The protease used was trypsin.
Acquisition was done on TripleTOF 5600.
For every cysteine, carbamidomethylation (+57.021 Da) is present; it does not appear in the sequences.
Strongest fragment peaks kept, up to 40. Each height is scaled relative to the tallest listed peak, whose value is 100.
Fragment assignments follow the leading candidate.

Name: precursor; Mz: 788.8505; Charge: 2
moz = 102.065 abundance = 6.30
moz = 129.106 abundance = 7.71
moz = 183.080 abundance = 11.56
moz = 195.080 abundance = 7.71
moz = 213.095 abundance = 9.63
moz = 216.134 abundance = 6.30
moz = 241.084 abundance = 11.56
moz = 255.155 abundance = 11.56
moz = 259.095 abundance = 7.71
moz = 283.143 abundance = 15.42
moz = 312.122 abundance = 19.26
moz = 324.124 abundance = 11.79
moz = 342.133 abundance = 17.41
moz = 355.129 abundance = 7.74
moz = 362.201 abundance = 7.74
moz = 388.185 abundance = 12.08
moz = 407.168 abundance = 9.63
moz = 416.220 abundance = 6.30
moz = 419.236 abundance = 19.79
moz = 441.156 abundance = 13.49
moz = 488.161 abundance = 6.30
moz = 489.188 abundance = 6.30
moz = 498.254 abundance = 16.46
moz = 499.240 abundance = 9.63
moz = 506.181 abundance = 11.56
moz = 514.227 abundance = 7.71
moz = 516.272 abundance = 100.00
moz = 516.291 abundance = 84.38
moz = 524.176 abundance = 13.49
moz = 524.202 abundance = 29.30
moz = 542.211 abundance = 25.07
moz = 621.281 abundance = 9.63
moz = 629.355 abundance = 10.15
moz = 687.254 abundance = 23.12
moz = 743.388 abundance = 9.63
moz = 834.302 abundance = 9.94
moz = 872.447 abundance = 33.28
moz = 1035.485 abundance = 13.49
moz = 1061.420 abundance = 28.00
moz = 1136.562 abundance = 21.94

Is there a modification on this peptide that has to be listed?
Yes, list cyclisation to pyroglutamate on the N-terminus.

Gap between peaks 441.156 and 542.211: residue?
Observed difference: 101.055. Matching residue: threonine (T). Residue mass: 101.048.

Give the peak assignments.
y(2)-H2O = 216.134 | b(3) = 312.122 | y(3) = 362.201 | b(4) = 441.156 | y(5)-H2O = 498.254 | y(5)-NH3 = 499.240 | y(5) = 516.272 | b(5)-H2O = 524.202 | b(5) = 542.211 | y(6) = 629.355 | b(6)-H2O = 687.254 | y(7) = 743.388 | b(7) = 834.302 | y(8) = 872.447 | y(9) = 1035.485 | b(9) = 1061.420 | y(10) = 1136.562

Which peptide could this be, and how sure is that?
[Gln->pyro-Glu]-QAEETYENIPGQSK
Posterior probability: 99%
Alternative assignments: nothing close

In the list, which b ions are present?
b3, b4, b5, b7 and b9.